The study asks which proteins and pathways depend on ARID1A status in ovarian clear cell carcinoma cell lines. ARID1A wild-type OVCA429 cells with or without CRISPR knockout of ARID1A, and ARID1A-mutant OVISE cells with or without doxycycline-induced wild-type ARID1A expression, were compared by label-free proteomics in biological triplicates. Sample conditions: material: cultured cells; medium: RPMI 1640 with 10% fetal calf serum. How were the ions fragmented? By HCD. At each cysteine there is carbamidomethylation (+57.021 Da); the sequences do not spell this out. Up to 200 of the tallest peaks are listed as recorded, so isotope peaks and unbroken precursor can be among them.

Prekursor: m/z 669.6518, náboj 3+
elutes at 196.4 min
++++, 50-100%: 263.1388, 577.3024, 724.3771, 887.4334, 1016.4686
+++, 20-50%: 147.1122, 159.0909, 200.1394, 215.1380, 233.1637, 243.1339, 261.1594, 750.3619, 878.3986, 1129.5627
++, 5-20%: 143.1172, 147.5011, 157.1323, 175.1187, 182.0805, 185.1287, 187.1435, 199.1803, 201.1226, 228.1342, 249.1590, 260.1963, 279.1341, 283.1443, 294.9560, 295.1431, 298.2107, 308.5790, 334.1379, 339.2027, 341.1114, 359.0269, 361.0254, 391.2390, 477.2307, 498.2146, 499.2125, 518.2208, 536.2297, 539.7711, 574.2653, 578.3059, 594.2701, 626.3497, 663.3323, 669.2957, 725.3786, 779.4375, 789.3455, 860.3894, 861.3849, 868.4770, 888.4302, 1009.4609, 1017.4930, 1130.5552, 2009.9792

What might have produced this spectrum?
IFSEENSALEYFGEMLK (prob. 99%)

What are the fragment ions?
147.1122 is y1 | 157.1323 is internal AL-CO | 185.1287 is internal AL | 215.1380 is internal LE-CO | 233.1637 is a2 | 243.1339 is internal LE | 260.1963 is y2 | 261.1594 is b2 | 334.1379 is internal FGE | 391.2390 is y3 | 477.2307 is b4 | 577.3024 is y5 | 578.3059 is y5 M+1 | 724.3771 is y6 | 725.3786 is y6 M+1 | 789.3455 is b7-H2O | 860.3894 is b8-H2O | 861.3849 is b8-H2O M+1 | 878.3986 is b8 | 887.4334 is y7 | 888.4302 is y7 M+1 | 1016.4686 is y8 | 1129.5627 is y9

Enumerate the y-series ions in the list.
y1, y2, y3, y5, y6, y7, y8 and y9.

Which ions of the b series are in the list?
b2, b4 and b8.